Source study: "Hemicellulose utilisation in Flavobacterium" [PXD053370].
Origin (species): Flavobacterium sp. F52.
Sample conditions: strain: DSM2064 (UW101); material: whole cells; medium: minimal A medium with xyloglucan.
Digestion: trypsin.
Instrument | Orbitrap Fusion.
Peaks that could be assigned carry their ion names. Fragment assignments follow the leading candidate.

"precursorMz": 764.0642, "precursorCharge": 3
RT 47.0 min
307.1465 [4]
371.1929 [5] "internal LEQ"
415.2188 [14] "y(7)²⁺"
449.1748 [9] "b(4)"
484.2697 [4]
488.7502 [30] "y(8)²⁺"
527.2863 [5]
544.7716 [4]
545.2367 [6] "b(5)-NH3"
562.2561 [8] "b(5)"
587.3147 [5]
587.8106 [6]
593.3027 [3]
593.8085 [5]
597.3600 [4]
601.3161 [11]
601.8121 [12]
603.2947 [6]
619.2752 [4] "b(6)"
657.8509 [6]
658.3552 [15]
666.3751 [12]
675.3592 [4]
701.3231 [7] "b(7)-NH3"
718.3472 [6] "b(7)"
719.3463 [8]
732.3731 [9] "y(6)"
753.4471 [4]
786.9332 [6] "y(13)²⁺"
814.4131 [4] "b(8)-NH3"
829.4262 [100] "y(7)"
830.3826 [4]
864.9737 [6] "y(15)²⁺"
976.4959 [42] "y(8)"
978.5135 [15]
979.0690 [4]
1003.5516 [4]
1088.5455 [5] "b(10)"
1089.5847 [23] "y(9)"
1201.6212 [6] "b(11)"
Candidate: GNYNLGVLEQIIFPEIDIDK (prob. 0.90)
Modified residues: none
Chemical formula: C105H164N24O33
Precursor error: -8.1 ppm
Explained intensity: 67%
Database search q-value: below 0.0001
Observed mass: 2289.171 Da
Order taken from the database: G1-N4, L8-Q10, E15-K20